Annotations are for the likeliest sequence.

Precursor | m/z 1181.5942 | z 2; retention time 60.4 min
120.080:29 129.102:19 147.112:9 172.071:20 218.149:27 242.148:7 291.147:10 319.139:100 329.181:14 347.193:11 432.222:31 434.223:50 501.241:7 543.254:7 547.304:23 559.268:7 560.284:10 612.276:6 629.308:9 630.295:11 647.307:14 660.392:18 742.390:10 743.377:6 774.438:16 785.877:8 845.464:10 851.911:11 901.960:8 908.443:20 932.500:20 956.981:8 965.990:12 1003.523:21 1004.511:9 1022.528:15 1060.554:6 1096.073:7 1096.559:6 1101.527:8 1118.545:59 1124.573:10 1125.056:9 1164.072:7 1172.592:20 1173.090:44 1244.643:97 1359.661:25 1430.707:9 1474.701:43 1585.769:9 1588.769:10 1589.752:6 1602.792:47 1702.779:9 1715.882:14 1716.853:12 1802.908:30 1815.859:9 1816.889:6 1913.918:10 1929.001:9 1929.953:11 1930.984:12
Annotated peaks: 120.080: immonium F, 129.102: y1-H2O, 147.112: y1, 172.071: b2, 218.149: y2, 242.148: IQ internal, 291.147: a3, 319.139: b3, 329.181: y3-H2O, 347.193: y3, 432.222: b4, 434.223: y4, 543.254: b5-NH3, 547.304: y5, 560.284: b5, 629.308: b6-H2O, 630.295: b6-NH3, 647.307: b6, 660.392: y6, 742.390: b7-H2O, 743.377: b7-NH3, 774.438: y7, 785.877: b15-H2O²⁺, 845.464: y8, 851.911: b16²⁺, 901.960: y17²⁺, 908.443: b17²⁺, 932.500: y9, 956.981: y18-H2O²⁺, 965.990: y18²⁺, 1003.523: b9, 1022.528: y19²⁺, 1060.554: y10, 1096.073: y20²⁺, 1101.527: b10-NH3, 1118.545: b10, 1124.573: y21²⁺, 1172.592: parent-H2O²⁺, 1173.090: parent-NH3²⁺, 1244.643: y12, 1359.661: y13, 1430.707: b13, 1474.701: y14, 1585.769: y15-NH3, 1588.769: b15, 1602.792: y15, 1702.779: b16, 1715.882: y16, 1802.908: y17, 1815.859: b17, 1913.918: y18-NH3, 1929.001: b18, 1930.984: y18
Possible sequences:
1. NGFIQSLKDDPSQSANLLSEAK (99%)
Mods: none
Molecular formula: C101H164N28O37
Calculated mass: 2361.1812 Da
Mass error: -3.1 ppm
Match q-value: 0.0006
Precursor neutral mass: 2361.174 Da
Order taken from the database: P11-S12

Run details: Proteolytic enzyme: trypsin. Peptide fragmentation: HCD.